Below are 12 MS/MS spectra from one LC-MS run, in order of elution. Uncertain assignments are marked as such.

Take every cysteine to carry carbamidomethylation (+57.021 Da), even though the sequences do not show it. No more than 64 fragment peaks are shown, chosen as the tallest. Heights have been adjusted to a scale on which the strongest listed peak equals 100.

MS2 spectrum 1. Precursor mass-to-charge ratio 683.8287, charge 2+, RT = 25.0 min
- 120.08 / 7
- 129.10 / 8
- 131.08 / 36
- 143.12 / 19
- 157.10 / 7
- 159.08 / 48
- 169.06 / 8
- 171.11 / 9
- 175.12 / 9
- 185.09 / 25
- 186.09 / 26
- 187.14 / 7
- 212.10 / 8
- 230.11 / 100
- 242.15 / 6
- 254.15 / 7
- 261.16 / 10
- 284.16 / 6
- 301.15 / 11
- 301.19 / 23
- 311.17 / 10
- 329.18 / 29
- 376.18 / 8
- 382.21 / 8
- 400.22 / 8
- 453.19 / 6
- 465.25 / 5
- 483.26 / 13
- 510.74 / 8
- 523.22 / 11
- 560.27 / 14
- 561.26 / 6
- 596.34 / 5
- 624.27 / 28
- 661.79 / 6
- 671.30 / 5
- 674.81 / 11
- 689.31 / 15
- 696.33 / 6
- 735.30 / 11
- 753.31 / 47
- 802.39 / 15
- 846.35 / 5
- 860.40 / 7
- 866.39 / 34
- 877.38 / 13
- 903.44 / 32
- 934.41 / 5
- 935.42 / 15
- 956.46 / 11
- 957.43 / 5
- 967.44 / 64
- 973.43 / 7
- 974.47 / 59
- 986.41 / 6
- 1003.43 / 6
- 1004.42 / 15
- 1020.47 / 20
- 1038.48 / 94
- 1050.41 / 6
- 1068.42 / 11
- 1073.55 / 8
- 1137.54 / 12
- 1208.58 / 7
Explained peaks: 261.16 (y2); 376.18 (y3); 523.22 (y4); 624.27 (y5); 753.31 (y6); 866.39 (y7); 967.44 (y8); 1038.48 (y9); 1137.54 (y10); 1208.58 (y11); 159.08 (b2); 230.11 (b3); 329.18 (b4); 400.22 (b5); 129.10 (y1-H2O); 689.31 (y6-CH4SO); 735.30 (y6-H2O); 802.39 (y7-CH4SO); 903.44 (y8-CH4SO); 1020.47 (y9-H2O); 510.74 (y9-H2O²⁺); 1073.55 (y10-CH4SO); 560.27 (y10-H2O²⁺); 212.10 (b3-H2O); 311.17 (b4-H2O); 382.21 (b5-H2O); 483.26 (b6-H2O); 596.34 (b7-H2O); 131.08 (a2); 301.19 (a4); 143.12 (int(AV-CO)); 171.11 (int(AV)); 242.15 (int(AAV))
Ranking:
  SAAVATIETM[Oxidation]N[Deamidated]NK: highly likely, 85%
  SAAVATIETM[Oxidation]NN[Deamidated]K: less likely, 10%
The doubt is over which residue is modified.
Neutral mass: 1365.643 Da

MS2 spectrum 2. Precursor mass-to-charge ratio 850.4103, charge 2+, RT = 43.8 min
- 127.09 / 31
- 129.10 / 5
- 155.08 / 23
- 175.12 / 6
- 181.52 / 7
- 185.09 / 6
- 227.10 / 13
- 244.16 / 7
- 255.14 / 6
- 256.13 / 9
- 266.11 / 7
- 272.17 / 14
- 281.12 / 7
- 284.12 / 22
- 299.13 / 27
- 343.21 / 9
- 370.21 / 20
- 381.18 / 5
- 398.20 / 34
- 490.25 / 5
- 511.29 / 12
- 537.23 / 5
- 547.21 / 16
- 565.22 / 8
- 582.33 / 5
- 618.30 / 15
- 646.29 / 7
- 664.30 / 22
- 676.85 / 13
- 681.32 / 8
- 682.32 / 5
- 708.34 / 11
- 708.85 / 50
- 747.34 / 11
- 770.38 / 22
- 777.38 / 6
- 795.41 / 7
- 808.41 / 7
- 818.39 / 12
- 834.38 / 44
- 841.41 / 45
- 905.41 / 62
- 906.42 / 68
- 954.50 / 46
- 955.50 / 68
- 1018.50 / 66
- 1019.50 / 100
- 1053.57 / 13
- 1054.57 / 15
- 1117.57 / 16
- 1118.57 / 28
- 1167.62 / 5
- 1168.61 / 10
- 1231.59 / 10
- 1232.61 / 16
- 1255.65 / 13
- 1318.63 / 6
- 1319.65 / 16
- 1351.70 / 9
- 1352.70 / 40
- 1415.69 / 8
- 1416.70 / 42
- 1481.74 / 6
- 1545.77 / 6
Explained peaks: 175.12 (y1); 272.17 (y2); 343.21 (y3); 490.25 (y4); 618.30 (y5); 747.34 (y6); 834.38 (y7); 905.41 (y8); 1018.50 (y9); 1117.57 (y10); 1318.63 (y12); 1415.69 (y13); 708.34 (y13²⁺); 155.08 (b2); 284.12 (b3); 381.18 (b4); 681.32 (b7); 255.14 (y2-NH3); 770.38 (y7-CH4SO); 841.41 (y8-CH4SO); 954.50 (y9-CH4SO); 1053.57 (y10-CH4SO); 1351.70 (y13-CH4SO); 266.11 (b3-H2O); 565.22 (b6-NH3); 664.30 (b7-NH3); 777.38 (b8-NH3); 127.09 (a2); 256.13 (a3); 281.12 (int(PSN-H2O)); 299.13 (int(PSN)); 398.20 (int(PSNV)); 511.29 (int(PSNVL)); 906.42 (y8 isotope); 955.50 (y9-CH4SO isotope); 1019.50 (y9 isotope); 1054.57 (y10-CH4SO isotope); 1118.57 (y10 isotope); 1352.70 (y13-CH4SO isotope); 1416.70 (y13 isotope)
Ranking:
  GPEPSNVLASEQM[Oxidation]APR picked at isotope +1: almost certain, 99%
Neutral mass: 1698.806 Da (M+1 peak)

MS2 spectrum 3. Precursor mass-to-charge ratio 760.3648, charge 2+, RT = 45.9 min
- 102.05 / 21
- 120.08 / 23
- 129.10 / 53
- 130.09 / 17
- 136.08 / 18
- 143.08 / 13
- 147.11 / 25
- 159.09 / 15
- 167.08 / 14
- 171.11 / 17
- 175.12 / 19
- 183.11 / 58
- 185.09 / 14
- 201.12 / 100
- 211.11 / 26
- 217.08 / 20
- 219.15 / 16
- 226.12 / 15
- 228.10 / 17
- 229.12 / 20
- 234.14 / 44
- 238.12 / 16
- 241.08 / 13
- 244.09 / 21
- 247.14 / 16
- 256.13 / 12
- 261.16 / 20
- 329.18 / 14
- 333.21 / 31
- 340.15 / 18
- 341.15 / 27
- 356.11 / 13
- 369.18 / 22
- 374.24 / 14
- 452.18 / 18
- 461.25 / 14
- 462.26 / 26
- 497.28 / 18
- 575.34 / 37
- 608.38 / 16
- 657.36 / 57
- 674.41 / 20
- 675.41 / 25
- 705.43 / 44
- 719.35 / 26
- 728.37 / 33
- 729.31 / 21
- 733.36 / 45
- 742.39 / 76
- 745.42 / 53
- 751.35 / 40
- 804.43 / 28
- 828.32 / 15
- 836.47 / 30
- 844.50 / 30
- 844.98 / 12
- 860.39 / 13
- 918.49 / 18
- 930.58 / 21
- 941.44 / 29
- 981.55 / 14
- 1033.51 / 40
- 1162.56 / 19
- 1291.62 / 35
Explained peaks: 147.11 (y1); 234.14 (y2); 333.21 (y3); 462.26 (y4); 575.34 (y5); 674.41 (y6); 918.49 (y8); 1033.51 (y9); 1162.56 (y10); 1291.62 (y11); 229.12 (b2); 129.10 (y1-H2O); 130.09 (y1-NH3); 211.11 (b2-H2O); 340.15 (b3-H2O); 102.05 (a1); 201.12 (a2); 751.35 (precursor-H2O²⁺)
Ranking:
  EVEEDN[Deamidated]EVLEVSK: about even, 45%
  EVEEDNEVLEVSK picked at isotope +1: about even, 45%
Deamidation and a 13C precursor both add about 1 Da.
Neutral mass: 1518.715 Da

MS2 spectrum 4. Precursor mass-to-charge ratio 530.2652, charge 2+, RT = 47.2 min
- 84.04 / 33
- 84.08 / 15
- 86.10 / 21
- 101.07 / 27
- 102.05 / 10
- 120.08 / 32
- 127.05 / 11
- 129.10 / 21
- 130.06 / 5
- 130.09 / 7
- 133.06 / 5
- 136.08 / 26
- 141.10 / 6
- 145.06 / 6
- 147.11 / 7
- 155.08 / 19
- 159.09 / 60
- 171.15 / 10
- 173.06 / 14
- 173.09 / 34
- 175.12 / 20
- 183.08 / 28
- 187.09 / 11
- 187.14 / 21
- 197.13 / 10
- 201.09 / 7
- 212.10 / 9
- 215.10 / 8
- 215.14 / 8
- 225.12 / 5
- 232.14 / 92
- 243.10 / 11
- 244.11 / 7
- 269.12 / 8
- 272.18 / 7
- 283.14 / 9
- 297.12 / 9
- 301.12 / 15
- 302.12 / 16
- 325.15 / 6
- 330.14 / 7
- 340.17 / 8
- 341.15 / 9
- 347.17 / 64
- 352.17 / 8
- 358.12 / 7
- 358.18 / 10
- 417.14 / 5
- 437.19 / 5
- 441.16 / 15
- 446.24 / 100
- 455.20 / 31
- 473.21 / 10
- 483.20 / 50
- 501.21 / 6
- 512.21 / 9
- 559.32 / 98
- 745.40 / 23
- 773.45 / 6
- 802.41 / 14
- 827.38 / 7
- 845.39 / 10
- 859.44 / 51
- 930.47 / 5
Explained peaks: 175.12 (y1); 232.14 (y2); 347.17 (y3); 446.24 (y4); 559.32 (y5); 745.40 (y6); 859.44 (y8); 930.47 (y9); 201.09 (b2); 501.21 (b5); 330.14 (y3-NH3); 183.08 (b2-H2O); 297.12 (b4-H2O); 483.20 (b5-H2O); 102.05 (a1); 173.09 (a2); 473.21 (a5); 145.06 (int(N[Deamidated]G-CO)); 173.06 (int(N[Deamidated]G)); 215.10 (int(VN[Deamidated])); 244.11 (int(GW)); 84.04 (immonium E-H2O); 86.10 (immonium L/I); 159.09 (immonium W)
Ranking:
  EAGGWIVN[Deamidated]GR: almost certain, 99%
Neutral mass: 1058.516 Da

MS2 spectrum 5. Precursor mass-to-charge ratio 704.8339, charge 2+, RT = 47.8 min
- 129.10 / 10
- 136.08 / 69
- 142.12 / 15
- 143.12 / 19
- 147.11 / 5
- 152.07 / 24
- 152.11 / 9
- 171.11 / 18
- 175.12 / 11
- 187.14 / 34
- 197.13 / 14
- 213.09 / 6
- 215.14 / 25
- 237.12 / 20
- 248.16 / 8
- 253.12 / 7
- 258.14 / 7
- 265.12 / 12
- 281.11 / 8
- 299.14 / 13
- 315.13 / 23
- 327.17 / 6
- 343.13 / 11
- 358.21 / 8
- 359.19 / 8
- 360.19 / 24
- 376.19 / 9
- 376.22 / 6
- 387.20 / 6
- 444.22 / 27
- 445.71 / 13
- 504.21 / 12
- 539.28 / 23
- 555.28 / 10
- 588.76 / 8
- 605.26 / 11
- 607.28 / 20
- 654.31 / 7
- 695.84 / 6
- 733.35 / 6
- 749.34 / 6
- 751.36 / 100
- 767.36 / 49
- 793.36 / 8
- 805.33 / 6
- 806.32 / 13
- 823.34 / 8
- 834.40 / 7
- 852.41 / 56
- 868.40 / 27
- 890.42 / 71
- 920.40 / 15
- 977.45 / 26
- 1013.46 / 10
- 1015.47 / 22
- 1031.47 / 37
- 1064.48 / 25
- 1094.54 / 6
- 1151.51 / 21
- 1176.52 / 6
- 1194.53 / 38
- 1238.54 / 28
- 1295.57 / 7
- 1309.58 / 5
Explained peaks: 147.11 (y1); 248.16 (y2); 376.22 (y3); 539.28 (y4); 654.31 (y5); 767.36 (y6); 868.40 (y7); 1031.47 (y8); 1194.53 (y9); 1295.57 (y10); 215.14 (b2); 129.10 (y1-H2O); 358.21 (y3-H2O); 359.19 (y3-NH3); 749.34 (y6-H2O); 1013.46 (y8-H2O); 1176.52 (y9-H2O); 588.76 (y9-H2O²⁺); 197.13 (b2-H2O); 360.19 (b3-H2O); 187.14 (a2); 695.84 (precursor-H2O²⁺); 136.08 (immonium Y)
Ranking:
  LTYYTP[Oxidation]DYQTK: less likely, 25%
  anything else: more likely than not, 75%
Neutral mass: 1407.653 Da

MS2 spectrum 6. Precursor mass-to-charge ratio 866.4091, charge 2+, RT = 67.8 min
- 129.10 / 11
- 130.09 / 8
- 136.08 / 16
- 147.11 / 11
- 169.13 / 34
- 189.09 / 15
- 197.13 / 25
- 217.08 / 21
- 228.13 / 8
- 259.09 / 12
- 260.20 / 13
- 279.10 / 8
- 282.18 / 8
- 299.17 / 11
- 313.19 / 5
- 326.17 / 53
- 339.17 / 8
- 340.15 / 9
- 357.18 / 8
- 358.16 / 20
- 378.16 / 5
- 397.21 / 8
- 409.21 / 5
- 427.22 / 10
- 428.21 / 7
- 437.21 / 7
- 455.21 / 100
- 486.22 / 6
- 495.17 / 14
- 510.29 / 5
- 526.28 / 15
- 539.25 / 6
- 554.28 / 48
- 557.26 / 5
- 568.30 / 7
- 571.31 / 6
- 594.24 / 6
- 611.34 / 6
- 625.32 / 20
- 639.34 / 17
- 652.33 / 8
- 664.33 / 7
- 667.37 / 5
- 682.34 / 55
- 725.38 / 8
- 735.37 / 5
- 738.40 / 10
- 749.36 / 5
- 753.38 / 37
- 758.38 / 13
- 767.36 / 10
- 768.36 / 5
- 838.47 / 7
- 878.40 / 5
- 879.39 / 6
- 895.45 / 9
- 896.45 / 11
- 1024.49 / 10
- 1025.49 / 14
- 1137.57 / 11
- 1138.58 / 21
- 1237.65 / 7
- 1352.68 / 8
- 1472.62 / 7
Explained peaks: 147.11 (y1); 260.20 (y2); 652.33 (y5); 767.36 (y6); 895.45 (y7); 1024.49 (y8); 1137.57 (y9); 217.08 (b2); 495.17 (b4); 594.24 (b5); 129.10 (y1-H2O); 130.09 (y1-NH3); 749.36 (y12-NH3²⁺); 189.09 (a2); 136.08 (immonium Y); 896.45 (y7 isotope); 1025.49 (y8 isotope); 1138.58 (y9 isotope)
Ranking:
  SEYDVLEKDYNDLK picked at isotope +1: almost certain, 99%
Neutral mass: 1730.804 Da (M+1 peak)

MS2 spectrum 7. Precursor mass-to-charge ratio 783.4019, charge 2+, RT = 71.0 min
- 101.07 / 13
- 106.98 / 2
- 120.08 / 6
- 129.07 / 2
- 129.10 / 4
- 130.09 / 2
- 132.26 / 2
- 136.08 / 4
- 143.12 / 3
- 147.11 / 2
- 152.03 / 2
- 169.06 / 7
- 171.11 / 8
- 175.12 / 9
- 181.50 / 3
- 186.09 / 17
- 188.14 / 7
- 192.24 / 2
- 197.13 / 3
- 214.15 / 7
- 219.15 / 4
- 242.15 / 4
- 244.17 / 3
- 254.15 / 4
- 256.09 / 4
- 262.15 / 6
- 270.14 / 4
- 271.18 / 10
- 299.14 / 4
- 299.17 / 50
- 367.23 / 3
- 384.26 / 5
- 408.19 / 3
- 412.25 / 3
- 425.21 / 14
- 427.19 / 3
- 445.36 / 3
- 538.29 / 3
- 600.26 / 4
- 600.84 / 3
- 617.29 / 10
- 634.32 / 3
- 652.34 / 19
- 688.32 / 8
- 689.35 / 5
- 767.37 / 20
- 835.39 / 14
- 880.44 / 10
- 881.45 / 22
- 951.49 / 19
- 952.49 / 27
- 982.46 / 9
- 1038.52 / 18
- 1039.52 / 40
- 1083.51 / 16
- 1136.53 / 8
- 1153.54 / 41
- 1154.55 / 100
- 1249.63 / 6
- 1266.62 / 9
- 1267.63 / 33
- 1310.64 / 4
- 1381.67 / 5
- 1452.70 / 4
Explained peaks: 175.12 (y1); 1038.52 (y8); 1153.54 (y9); 1266.62 (y10); 171.11 (b2); 299.17 (b3); 412.25 (b4); 1136.53 (y9-NH3); 689.35 (y11-NH3²⁺); 143.12 (a2); 271.18 (a3); 384.26 (a4); 101.07 (immonium Q); 120.08 (immonium F); 1039.52 (y8 isotope); 1154.55 (y9 isotope); 1267.63 (y10 isotope)
Ranking:
  VAQLDNREAM[Oxidation]FVR picked at isotope +1: less likely, 25%
  anything else: more likely than not, 75%
Neutral mass: 1564.789 Da (M+1 peak)

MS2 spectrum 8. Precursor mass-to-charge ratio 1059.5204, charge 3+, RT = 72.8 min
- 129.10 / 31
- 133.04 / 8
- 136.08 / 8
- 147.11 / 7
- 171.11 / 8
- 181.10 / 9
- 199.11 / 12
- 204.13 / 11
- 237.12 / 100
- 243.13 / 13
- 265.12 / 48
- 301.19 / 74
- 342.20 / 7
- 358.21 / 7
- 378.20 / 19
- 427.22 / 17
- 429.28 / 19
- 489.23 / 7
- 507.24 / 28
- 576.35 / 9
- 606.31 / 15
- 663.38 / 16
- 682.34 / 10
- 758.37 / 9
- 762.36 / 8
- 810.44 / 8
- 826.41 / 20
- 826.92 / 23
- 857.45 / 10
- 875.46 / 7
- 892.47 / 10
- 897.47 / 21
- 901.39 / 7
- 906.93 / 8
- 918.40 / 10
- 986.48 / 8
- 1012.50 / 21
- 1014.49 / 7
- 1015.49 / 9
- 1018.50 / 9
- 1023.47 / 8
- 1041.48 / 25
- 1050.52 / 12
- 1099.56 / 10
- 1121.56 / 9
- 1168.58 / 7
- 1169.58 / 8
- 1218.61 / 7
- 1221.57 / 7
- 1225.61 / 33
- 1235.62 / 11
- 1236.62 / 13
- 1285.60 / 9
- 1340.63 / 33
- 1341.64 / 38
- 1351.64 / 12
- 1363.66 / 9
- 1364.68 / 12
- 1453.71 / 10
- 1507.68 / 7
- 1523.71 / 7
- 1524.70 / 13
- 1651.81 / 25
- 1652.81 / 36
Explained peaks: 147.11 (y1); 204.13 (y2); 301.19 (y3); 429.28 (y4); 576.35 (y5); 663.38 (y6); 810.44 (y7); 897.47 (y8); 1012.50 (y9); 1168.58 (y11); 1225.61 (y12); 1340.63 (y13); 1453.71 (y14); 1651.81 (y16); 826.41 (y16²⁺); 265.12 (b2); 378.20 (b3); 507.24 (b4); 606.31 (b5); 892.47 (b8); 1121.56 (b11); 1235.62 (b12); 1363.66 (b13); 682.34 (b13²⁺); 1523.71 (b14); 762.36 (b14²⁺); 129.10 (y1-H2O); 489.23 (b4-H2O); 875.46 (b8-NH3); 1218.61 (b12-NH3); 1023.47 (b20-H2O²⁺); 237.12 (a2); 171.11 (int(PT-CO)); 181.10 (int(PT-H2O)); 199.11 (int(PT)); 243.13 (int(LE)); 342.20 (int(LEV)); 427.22 (int(PTID)); 133.04 (immonium C(cam)); 136.08 (immonium Y); 826.92 (y16²⁺ isotope); 1169.58 (y11 isotope); 1236.62 (b12 isotope); 1341.64 (y13 isotope); 1364.68 (b13 isotope); 1524.70 (b14 isotope); 1652.81 (y16 isotope)
Ranking:
  TYLEVKGTGTANQCPTIDGGVDSFSFKPGK picked at isotope +2: almost certain, 99%
Neutral mass: 3175.539 Da (M+2 peak)

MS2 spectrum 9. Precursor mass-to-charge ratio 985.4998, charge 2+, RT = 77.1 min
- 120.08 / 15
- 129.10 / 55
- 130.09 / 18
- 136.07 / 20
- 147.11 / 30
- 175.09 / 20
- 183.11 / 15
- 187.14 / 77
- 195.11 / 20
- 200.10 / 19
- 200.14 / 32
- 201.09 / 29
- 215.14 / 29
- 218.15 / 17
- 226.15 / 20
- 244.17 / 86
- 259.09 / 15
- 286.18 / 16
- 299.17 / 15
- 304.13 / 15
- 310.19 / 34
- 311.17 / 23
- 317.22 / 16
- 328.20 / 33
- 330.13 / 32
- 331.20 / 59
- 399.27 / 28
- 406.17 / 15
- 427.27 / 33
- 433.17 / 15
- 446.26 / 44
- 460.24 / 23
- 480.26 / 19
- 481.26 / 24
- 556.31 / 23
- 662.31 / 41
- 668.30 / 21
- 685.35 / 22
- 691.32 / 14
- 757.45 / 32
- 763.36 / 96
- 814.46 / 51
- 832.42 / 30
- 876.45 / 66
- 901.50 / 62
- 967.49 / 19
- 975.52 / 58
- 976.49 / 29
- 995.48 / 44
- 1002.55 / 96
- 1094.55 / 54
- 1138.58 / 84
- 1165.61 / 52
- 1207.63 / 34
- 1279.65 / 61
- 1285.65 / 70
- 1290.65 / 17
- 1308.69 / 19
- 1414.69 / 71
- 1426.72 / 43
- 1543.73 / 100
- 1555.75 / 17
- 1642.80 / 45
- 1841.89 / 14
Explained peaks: 147.11 (y1); 244.17 (y2); 331.20 (y3); 460.24 (y4); 662.31 (y5); 763.36 (y6); 876.45 (y7); 975.52 (y8); 1138.58 (y9); 1285.65 (y10); 1414.69 (y11); 1543.73 (y12); 1642.80 (y13); 1841.89 (y15); 200.14 (b2); 328.20 (b3); 427.27 (b4); 556.31 (b5); 685.35 (b6); 832.42 (b7); 995.48 (b8); 1094.55 (b9); 1207.63 (b10); 1308.69 (b11); 129.10 (y1-H2O); 130.09 (y1-NH3); 226.15 (y2-H2O); 183.11 (b2-NH3); 310.19 (b3-H2O); 311.17 (b3-NH3); 399.27 (a4); 967.49 (a8); 976.49 (precursor-H2O²⁺); 187.14 (int(IT-CO)); 200.10 (int(AQ)); 215.14 (int(IT)); 259.09 (int(EE)); 299.17 (int(AQV)); 304.13 (int(TW[Oxidation])); 433.17 (int(TW[Oxidation]E)); 120.08 (immonium F); 136.07 (immonium Y)
Ranking:
  KAQVEEFYVITW[Oxidation]ESPK: highly likely, 90%
Neutral mass: 1968.985 Da

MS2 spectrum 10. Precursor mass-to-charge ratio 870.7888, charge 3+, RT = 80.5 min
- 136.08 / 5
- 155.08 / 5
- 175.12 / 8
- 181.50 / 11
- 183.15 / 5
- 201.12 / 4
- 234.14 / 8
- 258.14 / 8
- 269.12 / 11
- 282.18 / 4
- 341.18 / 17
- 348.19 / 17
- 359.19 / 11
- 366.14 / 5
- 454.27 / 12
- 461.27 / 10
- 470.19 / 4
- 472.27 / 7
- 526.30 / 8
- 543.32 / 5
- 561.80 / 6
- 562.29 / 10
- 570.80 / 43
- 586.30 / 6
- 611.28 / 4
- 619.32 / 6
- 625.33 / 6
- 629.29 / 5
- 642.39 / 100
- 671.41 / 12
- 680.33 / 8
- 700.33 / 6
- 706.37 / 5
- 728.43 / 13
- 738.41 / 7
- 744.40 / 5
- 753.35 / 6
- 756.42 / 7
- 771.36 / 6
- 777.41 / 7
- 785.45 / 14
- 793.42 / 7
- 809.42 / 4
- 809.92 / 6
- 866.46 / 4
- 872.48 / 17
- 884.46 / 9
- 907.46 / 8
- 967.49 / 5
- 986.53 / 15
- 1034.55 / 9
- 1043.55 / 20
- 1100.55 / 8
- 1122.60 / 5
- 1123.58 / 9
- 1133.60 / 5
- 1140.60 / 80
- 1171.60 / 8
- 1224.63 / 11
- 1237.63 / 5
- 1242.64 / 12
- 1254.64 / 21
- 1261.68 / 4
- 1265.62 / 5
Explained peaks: 234.14 (y2); 348.19 (y3); 461.27 (y4); 671.41 (y6); 728.43 (y7); 785.45 (y8); 872.48 (y9); 986.53 (y10); 1043.55 (y11); 1140.60 (y12); 570.80 (y12²⁺); 1254.64 (y13); 258.14 (b3); 359.19 (b4); 472.27 (b5); 756.42 (b9); 1171.60 (b13); 1242.64 (b14); 1122.60 (y12-H2O); 1123.58 (y12-NH3); 561.80 (y12-H2O²⁺); 562.29 (y12-NH3²⁺); 1237.63 (y13-NH3); 619.32 (y13-NH3²⁺); 341.18 (b4-H2O); 454.27 (b5-H2O); 625.33 (b8-H2O); 738.41 (b9-H2O); 1224.63 (b14-H2O); 155.08 (int(PG)); 201.12 (int(VT)); 269.12 (int(NPG))
Ranking:
  TGVTIGGGIQTDAAINPGNSGGPLLNSK picked at isotope +1: almost certain, 99%
Neutral mass: 2609.345 Da (M+1 peak)

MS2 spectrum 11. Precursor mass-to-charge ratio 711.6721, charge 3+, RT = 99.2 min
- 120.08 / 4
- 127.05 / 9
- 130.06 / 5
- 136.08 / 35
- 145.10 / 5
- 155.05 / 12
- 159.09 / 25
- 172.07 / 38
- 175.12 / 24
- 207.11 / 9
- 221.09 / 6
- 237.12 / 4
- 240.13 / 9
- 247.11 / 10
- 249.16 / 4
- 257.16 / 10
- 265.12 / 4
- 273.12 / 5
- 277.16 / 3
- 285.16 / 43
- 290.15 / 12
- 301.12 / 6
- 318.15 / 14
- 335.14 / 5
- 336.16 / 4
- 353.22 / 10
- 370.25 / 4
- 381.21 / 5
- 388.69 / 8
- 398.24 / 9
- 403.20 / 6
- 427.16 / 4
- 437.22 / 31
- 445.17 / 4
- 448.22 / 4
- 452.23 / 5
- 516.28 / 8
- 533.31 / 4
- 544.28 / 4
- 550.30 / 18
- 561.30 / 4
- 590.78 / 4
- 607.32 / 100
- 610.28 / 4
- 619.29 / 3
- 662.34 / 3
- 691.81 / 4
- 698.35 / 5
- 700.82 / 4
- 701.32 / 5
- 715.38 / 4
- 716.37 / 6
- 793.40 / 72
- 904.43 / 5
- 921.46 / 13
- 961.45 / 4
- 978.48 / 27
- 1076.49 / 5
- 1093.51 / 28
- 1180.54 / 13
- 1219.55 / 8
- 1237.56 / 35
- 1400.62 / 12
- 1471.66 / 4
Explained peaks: 175.12 (y1); 290.15 (y2); 437.22 (y3); 550.30 (y4); 607.32 (y5); 793.40 (y6); 921.46 (y7); 978.48 (y8); 1093.51 (y9); 1180.54 (y10); 590.78 (y10²⁺); 1237.56 (y11); 619.29 (y11²⁺); 1400.62 (y12); 700.82 (y12²⁺); 1471.66 (y13); 172.07 (b2); 285.16 (b3); 398.24 (b4); 561.30 (b5); 273.12 (y2-NH3); 388.69 (y6-NH3²⁺); 904.43 (y7-NH3); 452.23 (y7-H2O²⁺); 961.45 (y8-NH3); 1076.49 (y9-NH3); 1219.55 (y11-H2O); 610.28 (y11-H2O²⁺); 691.81 (y12-H2O²⁺); 155.05 (b2-NH3); 381.21 (b4-NH3); 544.28 (b5-NH3); 715.38 (b7-H2O); 716.37 (b7-NH3); 257.16 (a3); 370.25 (a4); 533.31 (a5); 221.09 (int(YG)); 237.12 (int(YT-CO)); 247.11 (int(YT-H2O)); 249.16 (int(LY-CO)); 265.12 (int(YT)); 277.16 (int(LY)); 301.12 (int(N[Deamidated]GQ)); 318.15 (int(YTA-H2O)); 336.16 (int(YTA)); 120.08 (immonium F); 136.08 (immonium Y); 159.09 (immonium W); 701.32 (y12²⁺ isotope)
Ranking:
  GNLLYTAYGSN[Deamidated]GQWGLFDR: almost certain, 99%
Neutral mass: 2131.994 Da

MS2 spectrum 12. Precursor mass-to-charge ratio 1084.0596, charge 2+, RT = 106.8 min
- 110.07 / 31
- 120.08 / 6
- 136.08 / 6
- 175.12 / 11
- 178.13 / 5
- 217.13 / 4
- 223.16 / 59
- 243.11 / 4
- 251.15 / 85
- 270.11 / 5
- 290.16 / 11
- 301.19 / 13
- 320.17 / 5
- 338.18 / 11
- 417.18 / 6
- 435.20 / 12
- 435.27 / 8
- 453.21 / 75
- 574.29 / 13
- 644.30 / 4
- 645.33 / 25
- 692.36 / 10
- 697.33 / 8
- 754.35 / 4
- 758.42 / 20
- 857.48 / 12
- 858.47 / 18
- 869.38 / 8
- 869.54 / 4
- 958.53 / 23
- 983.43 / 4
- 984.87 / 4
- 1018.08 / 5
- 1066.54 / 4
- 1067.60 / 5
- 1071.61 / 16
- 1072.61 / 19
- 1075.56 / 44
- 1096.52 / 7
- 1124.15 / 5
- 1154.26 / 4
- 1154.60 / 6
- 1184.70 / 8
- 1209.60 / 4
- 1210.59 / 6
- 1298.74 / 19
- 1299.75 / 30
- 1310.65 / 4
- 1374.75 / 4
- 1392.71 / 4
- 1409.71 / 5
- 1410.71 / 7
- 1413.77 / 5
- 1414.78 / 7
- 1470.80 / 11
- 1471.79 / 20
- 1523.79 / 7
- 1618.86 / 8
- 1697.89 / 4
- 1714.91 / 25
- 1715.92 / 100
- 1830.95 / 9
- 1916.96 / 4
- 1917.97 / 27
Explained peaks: 175.12 (y1); 574.29 (y5); 645.33 (y6); 758.42 (y7); 857.48 (y8); 958.53 (y9); 1071.61 (y10); 1184.70 (y11); 1298.74 (y12); 1413.77 (y13); 1470.80 (y14); 1714.91 (y16); 1916.96 (y18); 251.15 (b2); 338.18 (b3); 453.21 (b4); 697.33 (b6); 754.35 (b7); 869.38 (b8); 983.43 (b9); 1096.52 (b10); 1209.60 (b11); 1310.65 (b12); 1409.71 (b13); 1697.89 (y16-NH3); 320.17 (b3-H2O); 435.20 (b4-H2O); 223.16 (a2); 1075.56 (precursor-NH3²⁺); 243.11 (int(AGN)); 417.18 (int(DPFG)); 644.30 (int(PFGN[Deamidated]NL)); 110.07 (immonium H); 120.08 (immonium F); 1072.61 (y10 isotope); 1299.75 (y12 isotope); 1410.71 (b13 isotope); 1414.78 (y13 isotope); 1471.79 (y14 isotope)
Ranking:
  HLSDPFGN[Deamidated]NLLTVIAGNVER: highly likely, 90%
  HLSDPFGNN[Deamidated]LLTVIAGNVER: less likely, 10%
The doubt is over which residue is modified.
Neutral mass: 2166.105 Da

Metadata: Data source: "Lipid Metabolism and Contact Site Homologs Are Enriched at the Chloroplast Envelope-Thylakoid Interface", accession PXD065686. The material is from Lathyrus oleraceus. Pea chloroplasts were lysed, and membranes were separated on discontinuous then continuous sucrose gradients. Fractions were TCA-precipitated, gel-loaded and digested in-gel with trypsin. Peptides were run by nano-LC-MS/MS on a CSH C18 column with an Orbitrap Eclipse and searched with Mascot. Experimental condition: material: chloroplast membrane fraction; extract: sucrose gradient membrane fraction, in-gel tryptic digest. The digesting enzyme was trypsin. Note that the instrument was Orbitrap Eclipse.